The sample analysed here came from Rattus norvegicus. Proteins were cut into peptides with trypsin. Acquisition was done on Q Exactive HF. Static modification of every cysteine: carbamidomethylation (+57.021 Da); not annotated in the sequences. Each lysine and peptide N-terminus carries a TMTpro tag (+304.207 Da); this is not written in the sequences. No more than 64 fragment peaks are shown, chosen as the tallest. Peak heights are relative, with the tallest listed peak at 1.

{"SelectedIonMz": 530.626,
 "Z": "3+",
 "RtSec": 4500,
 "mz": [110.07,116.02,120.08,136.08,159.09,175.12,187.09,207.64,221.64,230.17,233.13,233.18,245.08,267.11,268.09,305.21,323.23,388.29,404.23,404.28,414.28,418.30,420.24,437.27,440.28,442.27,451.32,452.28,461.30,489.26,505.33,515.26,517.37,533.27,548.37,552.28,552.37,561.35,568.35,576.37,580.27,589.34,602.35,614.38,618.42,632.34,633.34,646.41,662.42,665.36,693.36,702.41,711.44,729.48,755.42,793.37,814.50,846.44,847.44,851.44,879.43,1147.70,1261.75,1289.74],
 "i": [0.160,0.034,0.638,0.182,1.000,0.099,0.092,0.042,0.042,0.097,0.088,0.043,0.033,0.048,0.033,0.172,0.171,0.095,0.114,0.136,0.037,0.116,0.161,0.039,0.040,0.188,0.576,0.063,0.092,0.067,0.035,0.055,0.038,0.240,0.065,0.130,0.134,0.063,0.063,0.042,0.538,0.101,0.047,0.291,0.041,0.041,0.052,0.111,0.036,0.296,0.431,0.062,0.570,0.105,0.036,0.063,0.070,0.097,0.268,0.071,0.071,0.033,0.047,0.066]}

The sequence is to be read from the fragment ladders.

Given a precursor m/z of 530.626 and a charge of 3+, the neutral mass equals 1588.856 Da.

y series, read from the C-terminus, starting from water plus a proton (19.018):
y1 451.32: +432.30 = K(+304.21)
y2 614.38: +163.06 = Y
y3 711.44: +97.06 = P
What is left from the last y ion to MH+: 878.42 = a stretch of undetermined residues

b series read N-terminus first; origin at a proton (1.007):
b1 420.24: +419.23 = D with the terminal +304.21
b2 580.27: +160.03 = C(+57.02)
b3 693.36: +113.09 = L/I
b4 879.43: +186.07 = W
MH+ less water exceeds the last b ion by 692.42, corresponding to a stretch of undetermined residues

The match is DCLWPYK (calculated mass 1588.857 Da). The steps do not tell L from I, so the letters chosen there are not shown by the ladders.

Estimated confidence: secure
Matched peaks: 136.08 imm. Y, 159.09 imm. W, 305.21 intact tag, 420.24 b1, 451.32 y1, 552.28 a2, 580.27 b2, 614.38 y2, 665.36 a3, 693.36 b3, 711.44 y3, 851.44 a4, 879.43 b4